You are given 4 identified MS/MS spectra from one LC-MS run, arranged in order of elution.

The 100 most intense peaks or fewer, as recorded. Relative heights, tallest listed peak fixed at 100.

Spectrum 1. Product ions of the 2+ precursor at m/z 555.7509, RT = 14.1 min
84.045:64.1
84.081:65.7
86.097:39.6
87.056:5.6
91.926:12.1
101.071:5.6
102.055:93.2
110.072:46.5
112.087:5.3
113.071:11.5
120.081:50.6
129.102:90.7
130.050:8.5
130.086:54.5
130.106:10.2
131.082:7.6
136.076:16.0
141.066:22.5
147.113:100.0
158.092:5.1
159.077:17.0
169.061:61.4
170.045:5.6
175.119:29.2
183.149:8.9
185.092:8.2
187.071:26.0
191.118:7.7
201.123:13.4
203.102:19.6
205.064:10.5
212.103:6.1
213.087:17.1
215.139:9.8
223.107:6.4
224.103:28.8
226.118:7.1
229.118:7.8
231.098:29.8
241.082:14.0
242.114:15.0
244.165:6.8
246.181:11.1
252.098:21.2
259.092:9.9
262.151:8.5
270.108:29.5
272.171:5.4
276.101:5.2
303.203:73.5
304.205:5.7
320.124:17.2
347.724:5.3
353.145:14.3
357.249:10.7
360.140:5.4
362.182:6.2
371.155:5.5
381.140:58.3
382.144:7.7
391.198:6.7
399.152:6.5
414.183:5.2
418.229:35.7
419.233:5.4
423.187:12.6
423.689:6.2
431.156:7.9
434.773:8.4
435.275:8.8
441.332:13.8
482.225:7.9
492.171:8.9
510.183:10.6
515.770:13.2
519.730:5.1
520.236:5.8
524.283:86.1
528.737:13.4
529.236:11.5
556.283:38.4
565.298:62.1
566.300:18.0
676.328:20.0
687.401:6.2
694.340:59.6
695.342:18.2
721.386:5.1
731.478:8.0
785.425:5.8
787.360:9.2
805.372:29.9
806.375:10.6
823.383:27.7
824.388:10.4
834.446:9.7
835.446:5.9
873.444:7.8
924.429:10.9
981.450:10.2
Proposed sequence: EGTEEFDGVK
Certainty: very high, 99%
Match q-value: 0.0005
Residues the ladder does not order: none
Assigned peaks: 84.045 -> imm(E-H2O), 84.081 -> imm(K-NH3), 102.055 -> a1, 120.081 -> imm(F), 129.102 -> y1-H2O, 130.086 -> y1-NH3, 130.106 -> y1-H2O+i, 147.113 -> y1, 159.077 -> a2, 169.061 -> b2-H2O, 187.071 -> b2, 203.102 -> int. TE-CO, 213.087 -> int. TE-H2O, 231.098 -> int. TE, 241.082 -> int. EE-H2O, 246.181 -> y2, 259.092 -> int. EE, 270.108 -> b3-H2O, 303.203 -> y3, 304.205 -> y3+i, 320.124 -> int. FDG, 360.140 -> int. TEE, 399.152 -> b4-H2O, 418.229 -> y4, 419.233 -> y4+i, 482.225 -> y9-H2O²⁺, 565.298 -> y5, 566.300 -> y5+i, 676.328 -> y6-H2O, 694.340 -> y6, 695.342 -> y6+i, 805.372 -> y7-H2O, 806.375 -> y7-H2O+i, 823.383 -> y7, 824.388 -> y7+i, 924.429 -> y8, 981.450 -> y9

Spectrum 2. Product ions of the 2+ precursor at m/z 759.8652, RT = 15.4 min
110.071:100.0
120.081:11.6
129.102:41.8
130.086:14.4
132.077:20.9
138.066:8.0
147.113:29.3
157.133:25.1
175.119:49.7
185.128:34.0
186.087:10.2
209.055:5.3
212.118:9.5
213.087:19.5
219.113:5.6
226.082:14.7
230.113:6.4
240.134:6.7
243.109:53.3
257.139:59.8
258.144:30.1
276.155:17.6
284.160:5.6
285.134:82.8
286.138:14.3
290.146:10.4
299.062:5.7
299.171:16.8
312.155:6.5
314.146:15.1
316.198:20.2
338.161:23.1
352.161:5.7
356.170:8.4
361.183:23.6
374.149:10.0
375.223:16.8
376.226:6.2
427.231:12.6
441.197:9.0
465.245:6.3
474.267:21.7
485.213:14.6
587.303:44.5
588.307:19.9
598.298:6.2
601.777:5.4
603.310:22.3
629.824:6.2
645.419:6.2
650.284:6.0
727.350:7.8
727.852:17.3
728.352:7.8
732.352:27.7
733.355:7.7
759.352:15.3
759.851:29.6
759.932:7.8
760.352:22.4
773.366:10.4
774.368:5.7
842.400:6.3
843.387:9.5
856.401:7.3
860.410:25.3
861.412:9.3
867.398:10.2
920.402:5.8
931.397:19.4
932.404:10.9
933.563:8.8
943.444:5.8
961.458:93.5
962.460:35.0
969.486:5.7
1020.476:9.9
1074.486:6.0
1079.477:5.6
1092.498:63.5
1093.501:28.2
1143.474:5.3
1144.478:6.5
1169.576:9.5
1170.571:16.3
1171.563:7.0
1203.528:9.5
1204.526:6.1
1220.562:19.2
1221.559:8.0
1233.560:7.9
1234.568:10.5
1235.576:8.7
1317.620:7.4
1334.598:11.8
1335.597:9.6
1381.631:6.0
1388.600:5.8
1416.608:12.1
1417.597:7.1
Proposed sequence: IANQMTQEELADR
Certainty: very high, 99%
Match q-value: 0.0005
Residues the ladder does not order: I1-A2
Assigned peaks: 157.133 -> a2, 175.119 -> y1, 185.128 -> b2, 290.146 -> y2, 299.171 -> b3, 314.146 -> int. ANQ, 361.183 -> y3, 374.149 -> int. NQM, 427.231 -> b4, 474.267 -> y4, 601.777 -> y10-H2O²⁺, 603.310 -> y5, 732.352 -> y6, 733.355 -> y6+i, 842.400 -> y7-H2O, 843.387 -> y7-NH3, 860.410 -> y7, 861.412 -> y7+i, 943.444 -> y8-H2O, 961.458 -> y8, 962.460 -> y8+i, 1074.486 -> y9-H2O, 1092.498 -> y9, 1093.501 -> y9+i, 1203.528 -> y10-NH3, 1204.526 -> y10-NH3+i, 1220.562 -> y10, 1221.559 -> y10+i, 1334.598 -> y11, 1335.597 -> y11+i, 1388.600 -> y12-NH3

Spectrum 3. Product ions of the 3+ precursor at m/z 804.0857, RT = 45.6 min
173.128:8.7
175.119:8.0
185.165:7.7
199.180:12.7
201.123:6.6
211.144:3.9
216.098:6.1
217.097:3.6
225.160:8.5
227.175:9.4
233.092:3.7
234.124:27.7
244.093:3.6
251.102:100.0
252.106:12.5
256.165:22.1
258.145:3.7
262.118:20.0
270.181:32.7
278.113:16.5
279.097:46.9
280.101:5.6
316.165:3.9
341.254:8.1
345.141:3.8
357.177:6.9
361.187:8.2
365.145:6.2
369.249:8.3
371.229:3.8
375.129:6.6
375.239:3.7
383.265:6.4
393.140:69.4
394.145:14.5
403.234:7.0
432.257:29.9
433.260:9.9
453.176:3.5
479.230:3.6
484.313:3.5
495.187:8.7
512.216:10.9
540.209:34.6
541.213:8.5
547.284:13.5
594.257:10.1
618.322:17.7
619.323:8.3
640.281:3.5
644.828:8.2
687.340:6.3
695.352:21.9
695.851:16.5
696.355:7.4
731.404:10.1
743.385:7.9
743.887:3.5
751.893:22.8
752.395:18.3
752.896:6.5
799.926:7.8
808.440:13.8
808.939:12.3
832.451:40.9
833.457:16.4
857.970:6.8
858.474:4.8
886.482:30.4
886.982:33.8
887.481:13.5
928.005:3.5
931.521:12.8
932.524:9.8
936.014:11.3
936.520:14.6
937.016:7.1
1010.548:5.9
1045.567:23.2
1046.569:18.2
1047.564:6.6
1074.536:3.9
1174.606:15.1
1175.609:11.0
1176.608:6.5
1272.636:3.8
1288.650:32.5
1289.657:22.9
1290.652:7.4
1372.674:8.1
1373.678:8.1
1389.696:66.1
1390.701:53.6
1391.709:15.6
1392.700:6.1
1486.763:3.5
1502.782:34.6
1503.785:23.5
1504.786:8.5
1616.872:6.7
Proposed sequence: DYNFVGVIITNENVTLADKER
Certainty: high, 90%
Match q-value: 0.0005
Residues the ladder does not order: D1-Y2, K19-E20
Assigned peaks: 173.128 -> int. VT-CO, 175.119 -> y1, 199.180 -> int. II-CO, 201.123 -> int. VT, 216.098 -> int. TN, 227.175 -> int. II, 234.124 -> int. NF-CO, 244.093 -> int. NE, 251.102 -> a2, 252.106 -> a2+i, 256.165 -> int. VGV, 258.145 -> int. KE, 262.118 -> int. NF, 270.181 -> int. GVI, 278.113 -> int. YN, 279.097 -> b2, 280.101 -> b2+i, 345.141 -> int. TNE, 361.187 -> int. NFV, 365.145 -> a3, 369.249 -> int. VGVI, 375.129 -> b3-H2O, 383.265 -> int. GVII, 393.140 -> b3, 394.145 -> b3+i, 403.234 -> int. FVGV, 432.257 -> y3, 433.260 -> y3+i, 512.216 -> a4, 540.209 -> b4, 541.213 -> b4+i, 547.284 -> y4, 618.322 -> y5, 619.323 -> y5+i, 644.828 -> y11²⁺, 695.352 -> y12²⁺, 695.851 -> y12²⁺+i, 696.355 -> y12²⁺+2i, 731.404 -> y6, 743.385 -> y13-NH3²⁺, 743.887 -> y13-NH3²⁺+i, 751.893 -> y13²⁺, 752.395 -> y13²⁺+i, 752.896 -> y13²⁺+2i, 799.926 -> y14-NH3²⁺, 808.440 -> y14²⁺, 808.939 -> y14²⁺+i, 832.451 -> y7, 833.457 -> y7+i, 857.970 -> y15²⁺, 858.474 -> y15²⁺+i, 886.482 -> y16²⁺, 886.982 -> y16²⁺+i, 887.481 -> y16²⁺+2i, 931.521 -> y8, 932.524 -> y8+i, 936.014 -> y17²⁺, 936.520 -> y17²⁺+i, 937.016 -> y17²⁺+2i, 1045.567 -> y9, 1046.569 -> y9+i, 1047.564 -> y9+2i, 1174.606 -> y10, 1175.609 -> y10+i, 1176.608 -> y10+2i, 1288.650 -> y11, 1289.657 -> y11+i, 1290.652 -> y11+2i, 1372.674 -> y12-NH3, 1373.678 -> y12-NH3+i, 1389.696 -> y12, 1390.701 -> y12+i, 1391.709 -> y12+2i, 1392.700 -> y12+3i, 1502.782 -> y13, 1503.785 -> y13+i, 1504.786 -> y13+2i

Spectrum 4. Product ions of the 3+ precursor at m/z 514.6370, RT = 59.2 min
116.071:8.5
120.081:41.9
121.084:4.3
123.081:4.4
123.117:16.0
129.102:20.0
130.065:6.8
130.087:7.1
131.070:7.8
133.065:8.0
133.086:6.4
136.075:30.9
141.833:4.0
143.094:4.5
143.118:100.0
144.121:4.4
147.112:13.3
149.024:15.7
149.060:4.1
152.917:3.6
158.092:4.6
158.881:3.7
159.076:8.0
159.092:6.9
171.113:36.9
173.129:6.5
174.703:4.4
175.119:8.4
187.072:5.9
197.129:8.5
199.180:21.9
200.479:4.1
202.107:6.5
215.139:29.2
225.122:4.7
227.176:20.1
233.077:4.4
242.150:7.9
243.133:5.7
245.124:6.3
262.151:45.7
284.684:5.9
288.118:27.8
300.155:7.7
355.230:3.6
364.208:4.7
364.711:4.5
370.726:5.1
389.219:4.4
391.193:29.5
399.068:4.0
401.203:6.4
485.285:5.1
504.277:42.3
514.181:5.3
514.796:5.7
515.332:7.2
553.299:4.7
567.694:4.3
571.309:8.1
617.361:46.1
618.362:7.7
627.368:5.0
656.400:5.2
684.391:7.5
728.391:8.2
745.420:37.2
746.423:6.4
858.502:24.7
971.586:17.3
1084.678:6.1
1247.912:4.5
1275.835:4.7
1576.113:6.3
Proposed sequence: GITGEILLQILESR
Certainty: very high, 99%
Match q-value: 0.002
Residues the ladder does not order: G1-I2, T3-E5
Assigned peaks: 143.118 -> a2, 144.121 -> a2+i, 158.092 -> y1-NH3, 159.076 -> int. TG, 171.113 -> b2, 175.119 -> y1, 187.072 -> int. GE, 197.129 -> int. IT-H2O, 199.180 -> int. IL-CO, 215.139 -> int. IT, 225.122 -> int. EI-H2O, 227.176 -> int. IL, 242.150 -> int. LQ, 243.133 -> int. EI, 245.124 -> y2-NH3, 262.151 -> y2, 288.118 -> int. TGE, 300.155 -> int. GEI, 364.208 -> y6-H2O²⁺, 391.193 -> y3, 401.203 -> int. ITGE, 504.277 -> y4, 553.299 -> b6-H2O, 571.309 -> b6, 617.361 -> y5, 618.362 -> y5+i, 656.400 -> a7, 684.391 -> b7, 728.391 -> y6-NH3, 745.420 -> y6, 746.423 -> y6+i, 858.502 -> y7, 971.586 -> y8, 1084.678 -> y9

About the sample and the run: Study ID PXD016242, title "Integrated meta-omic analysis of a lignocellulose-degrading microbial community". Experimental condition: organism: SEM1b microbial consortium (Ruminiclostridium thermocellum, Coprothermobacter proteolyticus, Methanothermobacter thermautotrophicus and others); material: cells from culture; medium: spruce cellulose medium; time: 13 h. Digestion protease: trypsin. The measurements used Q Exactive as the mass spectrometer and HCD for fragmentation.